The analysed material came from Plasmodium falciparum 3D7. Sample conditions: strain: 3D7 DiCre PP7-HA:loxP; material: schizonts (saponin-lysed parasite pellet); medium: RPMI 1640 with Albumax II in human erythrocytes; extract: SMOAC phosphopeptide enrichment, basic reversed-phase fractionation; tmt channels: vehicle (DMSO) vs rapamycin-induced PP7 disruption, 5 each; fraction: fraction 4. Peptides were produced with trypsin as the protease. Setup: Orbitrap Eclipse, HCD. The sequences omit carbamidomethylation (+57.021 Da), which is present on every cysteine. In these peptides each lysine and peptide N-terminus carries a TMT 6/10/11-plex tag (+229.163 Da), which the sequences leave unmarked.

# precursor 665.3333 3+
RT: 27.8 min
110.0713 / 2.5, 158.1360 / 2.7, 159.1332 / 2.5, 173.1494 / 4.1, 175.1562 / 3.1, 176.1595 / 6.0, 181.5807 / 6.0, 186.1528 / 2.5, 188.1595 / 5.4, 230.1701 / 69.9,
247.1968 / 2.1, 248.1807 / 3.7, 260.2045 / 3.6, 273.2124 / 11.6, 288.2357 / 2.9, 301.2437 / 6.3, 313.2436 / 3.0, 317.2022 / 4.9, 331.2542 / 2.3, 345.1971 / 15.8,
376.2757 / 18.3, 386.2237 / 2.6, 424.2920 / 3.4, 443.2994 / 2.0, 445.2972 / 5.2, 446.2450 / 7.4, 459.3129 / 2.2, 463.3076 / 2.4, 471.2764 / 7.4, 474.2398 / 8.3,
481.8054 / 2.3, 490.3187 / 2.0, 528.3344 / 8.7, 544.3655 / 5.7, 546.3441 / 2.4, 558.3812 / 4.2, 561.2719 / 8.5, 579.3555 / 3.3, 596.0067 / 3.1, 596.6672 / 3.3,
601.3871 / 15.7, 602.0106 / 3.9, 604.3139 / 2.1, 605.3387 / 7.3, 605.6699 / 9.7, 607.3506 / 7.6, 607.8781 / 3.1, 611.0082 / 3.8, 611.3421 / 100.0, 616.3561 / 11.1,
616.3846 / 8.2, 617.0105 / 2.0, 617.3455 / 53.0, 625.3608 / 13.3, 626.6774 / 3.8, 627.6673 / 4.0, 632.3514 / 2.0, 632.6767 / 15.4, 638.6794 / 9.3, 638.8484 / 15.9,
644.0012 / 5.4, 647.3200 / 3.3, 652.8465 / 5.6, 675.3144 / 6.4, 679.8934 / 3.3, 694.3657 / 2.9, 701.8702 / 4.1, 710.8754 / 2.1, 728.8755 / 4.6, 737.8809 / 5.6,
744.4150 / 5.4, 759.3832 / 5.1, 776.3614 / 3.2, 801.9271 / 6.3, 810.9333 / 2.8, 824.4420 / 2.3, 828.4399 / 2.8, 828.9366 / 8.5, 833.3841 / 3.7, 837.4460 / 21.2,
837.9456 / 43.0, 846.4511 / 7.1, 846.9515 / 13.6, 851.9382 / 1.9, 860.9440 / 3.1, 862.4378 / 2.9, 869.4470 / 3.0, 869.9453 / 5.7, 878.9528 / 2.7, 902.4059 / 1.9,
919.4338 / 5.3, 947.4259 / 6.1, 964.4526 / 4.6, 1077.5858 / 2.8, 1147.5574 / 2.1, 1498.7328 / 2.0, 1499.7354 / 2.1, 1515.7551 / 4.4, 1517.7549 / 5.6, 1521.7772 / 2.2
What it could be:
1. DESNTGNKM[+15.9949]S[+79.9663]K (highly likely)
Chemical formula: C70[13C]12H140N18[15N]3O31PS | Calculated monoisotopic mass: 1992.9796 Da | Share of listed intensity explained: 25% | Source protein: Uncharacterized protein (PF3D7_0108300, Q8I259) | Neutral mass: 1992.978 Da
Identified fragments:
230.1701  whole tag
376.2757  y1
345.1971  b1
632.6767  precursor-H3PO4 3+
561.2719  b3
474.2398  b2
446.2450  a2
675.3144  b4
947.4259  b7
652.8465  b8 2+
644.0012  precursor-CH4SO 3+
919.4338  a7
445.2972  y2-H3PO4
317.2022  a1
833.3841  b6
647.3200  a4
776.3614  b5